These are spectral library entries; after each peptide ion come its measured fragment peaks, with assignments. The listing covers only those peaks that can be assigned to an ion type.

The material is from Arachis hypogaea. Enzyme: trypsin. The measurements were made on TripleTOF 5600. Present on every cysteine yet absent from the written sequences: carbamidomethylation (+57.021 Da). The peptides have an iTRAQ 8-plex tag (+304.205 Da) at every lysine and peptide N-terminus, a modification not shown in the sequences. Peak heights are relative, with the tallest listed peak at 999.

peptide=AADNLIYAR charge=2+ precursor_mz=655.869
136.074[475] (Imm-Y)
175.117[684] (y1)
246.154[241] (y2)
376.245[749] (b1)
409.217[270] (y3)
562.307[425] (b3)
676.358[432] (b4)
749.438[999] (y6)
789.425[506] (b5)
864.452[316] (y7)
902.509[344] (b6)
935.488[417] (y8)
Certainty: confident

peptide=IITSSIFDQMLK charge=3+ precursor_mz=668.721
235.106[64] (int. FD-CO)
263.101[133] (int. FD)
390.296[110] (a1)
418.295[999] (b1)
451.318[779] (y1)
503.382[47] (a2)
531.380[644] (b2)
564.402[623] (y2)
614.407[51] (b3-H2O)
632.425[144] (b3)
695.444[175] (y3)
701.437[80] (b4-H2O)
719.466[108] (b4)
788.487[522] (b5-H2O)
806.492[480] (b5)
823.512[51] (y4)
901.572[213] (b6-H2O)
919.568[180] (b6)
1066.659[52] (b7)
1181.672[103] (b8)
Certainty: confident

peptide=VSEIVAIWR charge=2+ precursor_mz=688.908
159.090[159] (Imm-W)
344.169[100] (y2-NH3)
404.283[165] (b1)
491.320[54] (b2)
545.310[56] (y4)
620.346[73] (b3)
644.379[50] (y5)
757.481[101] (y6)
832.514[61] (b5)
903.544[67] (b6)
973.555[246] (y8)
1376.833[999] (p)
Certainty: confident